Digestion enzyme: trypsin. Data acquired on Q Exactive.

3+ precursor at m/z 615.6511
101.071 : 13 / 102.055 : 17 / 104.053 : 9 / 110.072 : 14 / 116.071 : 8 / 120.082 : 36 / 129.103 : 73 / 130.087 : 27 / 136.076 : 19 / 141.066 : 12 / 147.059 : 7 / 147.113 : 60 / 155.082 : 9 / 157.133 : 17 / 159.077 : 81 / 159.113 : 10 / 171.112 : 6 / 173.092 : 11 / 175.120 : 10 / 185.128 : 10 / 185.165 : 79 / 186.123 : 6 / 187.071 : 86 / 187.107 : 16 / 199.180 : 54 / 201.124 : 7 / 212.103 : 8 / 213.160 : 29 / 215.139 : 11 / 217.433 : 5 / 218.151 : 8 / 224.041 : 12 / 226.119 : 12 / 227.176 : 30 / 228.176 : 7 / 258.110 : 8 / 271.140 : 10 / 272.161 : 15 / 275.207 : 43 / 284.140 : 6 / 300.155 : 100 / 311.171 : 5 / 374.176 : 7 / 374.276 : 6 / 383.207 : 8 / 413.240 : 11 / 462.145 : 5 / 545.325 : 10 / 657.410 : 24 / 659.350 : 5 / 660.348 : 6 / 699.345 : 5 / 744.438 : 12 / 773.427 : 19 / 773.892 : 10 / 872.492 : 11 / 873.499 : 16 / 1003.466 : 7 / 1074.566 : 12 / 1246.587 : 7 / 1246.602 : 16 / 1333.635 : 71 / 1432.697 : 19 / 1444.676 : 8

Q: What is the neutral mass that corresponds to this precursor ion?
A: Mass (neutral) 1843.931 Da, computed as (m/z − 1.00728) × 3.

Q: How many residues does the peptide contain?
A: Residue count: 17.

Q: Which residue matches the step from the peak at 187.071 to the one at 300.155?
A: The gap amounts to 113.084; the matching residue is leucine or isoleucine (L/I) at residue mass 113.084.

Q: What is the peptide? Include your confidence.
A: DAIIVSGDSDQSPWVKK [secure]

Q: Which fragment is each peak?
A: 101.071 imm(Q), 129.103 y1-H2O, 130.087 y1-NH3, 147.113 y1, 157.133 internal AI-CO, 159.077 a2, 159.113 internal VS-CO, 185.128 internal AI, 185.165 internal IV-CO, 187.071 b2, 187.107 internal VS, 199.180 internal II-CO, 213.160 internal IV, 227.176 internal II, 272.161 a3, 275.207 y2, 284.140 internal PW, 300.155 b3, 374.276 y3, 383.207 internal PWV, 413.240 b4, 657.410 y5, 744.438 y6, 872.492 y7, 1074.566 y9, 1246.602 y11, 1333.635 y12, 1432.697 y13

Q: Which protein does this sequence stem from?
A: Central glycolytic genes regulator (cggR, O32253), residues 109 to 125.

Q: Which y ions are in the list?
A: y1, y2, y3, y5, y6, y7, y9, y11, y12 and y13.